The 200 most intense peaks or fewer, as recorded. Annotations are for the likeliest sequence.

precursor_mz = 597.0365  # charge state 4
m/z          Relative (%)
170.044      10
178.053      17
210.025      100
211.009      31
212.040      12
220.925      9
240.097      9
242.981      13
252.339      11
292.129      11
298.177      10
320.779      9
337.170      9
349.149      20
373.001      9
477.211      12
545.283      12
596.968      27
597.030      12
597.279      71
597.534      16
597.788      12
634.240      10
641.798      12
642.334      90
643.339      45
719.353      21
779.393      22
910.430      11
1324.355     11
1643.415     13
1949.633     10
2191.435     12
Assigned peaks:
mz,ion
545.28,y4
642.33,y5 +P
779.39,y6 +H
910.43,y7 +M
719.35,y12(2+)
349.15,b3 +NAY
477.21,b4 +Q
643.34,y5 13C
Candidate sequences:
* NAYQITEQGVEELMHPPSWR (0.90)
Mods: none
Molecular formula: C105H157N29O33S
Precursor error: -2.1 ppm
Matched intensity: 34%
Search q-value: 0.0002
Precursor neutral mass: 2384.117 Da

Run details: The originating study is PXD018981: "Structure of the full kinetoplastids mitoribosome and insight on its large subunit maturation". The study's record names Leishmania tarentolae and Trypanosoma cruzi cruzi. Proteolytic enzyme: trypsin. MS used: Q Exactive.